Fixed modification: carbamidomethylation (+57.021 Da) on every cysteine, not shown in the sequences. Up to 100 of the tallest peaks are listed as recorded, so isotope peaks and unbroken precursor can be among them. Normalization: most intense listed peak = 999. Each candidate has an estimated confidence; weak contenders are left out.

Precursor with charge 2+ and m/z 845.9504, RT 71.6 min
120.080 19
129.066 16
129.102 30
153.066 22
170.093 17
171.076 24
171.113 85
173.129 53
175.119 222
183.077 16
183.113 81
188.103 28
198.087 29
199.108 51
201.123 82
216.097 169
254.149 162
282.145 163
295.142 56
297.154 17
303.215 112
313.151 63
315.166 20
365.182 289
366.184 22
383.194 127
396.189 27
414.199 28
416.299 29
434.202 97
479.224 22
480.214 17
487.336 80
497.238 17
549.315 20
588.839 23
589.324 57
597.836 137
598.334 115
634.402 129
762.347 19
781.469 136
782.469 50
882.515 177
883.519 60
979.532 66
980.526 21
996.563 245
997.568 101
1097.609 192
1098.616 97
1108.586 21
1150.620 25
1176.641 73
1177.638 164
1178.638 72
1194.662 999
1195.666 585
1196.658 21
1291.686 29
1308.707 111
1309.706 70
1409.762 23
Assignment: (pyro)-QAVTNPTNTFFAIKR 0.99
Theoretical neutral mass: 1689.8839 Da | Mass error: +1.4 ppm | Backbone bonds with an ion: 13 of 14 | Precursor neutral mass: 1689.886 Da | Stretches of unproven order: Q1-A2
Ion assignments:
* 1194.662 = y10
* 1195.666 = y10 13C
* 365.182 = b4-H2O
* 996.563 = y8
* 175.119 = y1
* 1097.609 = y9
* 882.515 = y7
* 216.097 = TN internal
* 1177.638 = y10-NH3
* 282.145 = b3
* 254.149 = a3
* 597.836 = y10^2
* 781.469 = y6
* 634.402 = y5
* 383.194 = b4
* 598.334 = y10^2 13C
* 303.215 = y2
* 1308.707 = y11
* 997.568 = y8 13C
* 1098.616 = y9 13C
* 171.113 = AV internal
* 201.123 = VT internal
* 183.113 = VT-H2O internal
* 487.336 = y4
* 1176.641 = y10-H2O
* 1178.638 = y10-NH3 13C
* 1309.706 = y11 13C
* 979.532 = y8-NH3
* 313.151 = TNP internal
* 883.519 = y7 13C
* 589.324 = y10-NH3^2
* 295.142 = FF internal
* 173.129 = VT-CO internal
* 199.108 = PT internal
* 782.469 = y6 13C
* 1291.686 = y11-NH3
* 416.299 = y3
* 198.087 = TN-H2O internal
* 414.199 = TNPT internal
* 188.103 = TN-CO internal
* 396.189 = TFF internal
* 1409.762 = y12
* 366.184 = FFA internal
* 479.224 = b5-H2O
* 315.166 = VTN internal
* 549.315 = y9^2
* 120.080 = imm(F)
* 297.154 = VTN-H2O internal
* 497.238 = b5
* 480.214 = b5-NH3
* 183.077 = b2

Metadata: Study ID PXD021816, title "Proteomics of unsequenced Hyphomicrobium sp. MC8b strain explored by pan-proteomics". The analysed material came from Hyphomicrobium sp. MC8b. The sample: strain: MC8b; material: cells; medium: mineral minimal medium; time: exponential phase; genome: PRJEB40967. Digestion: trypsin. The instrument was Q Exactive HF.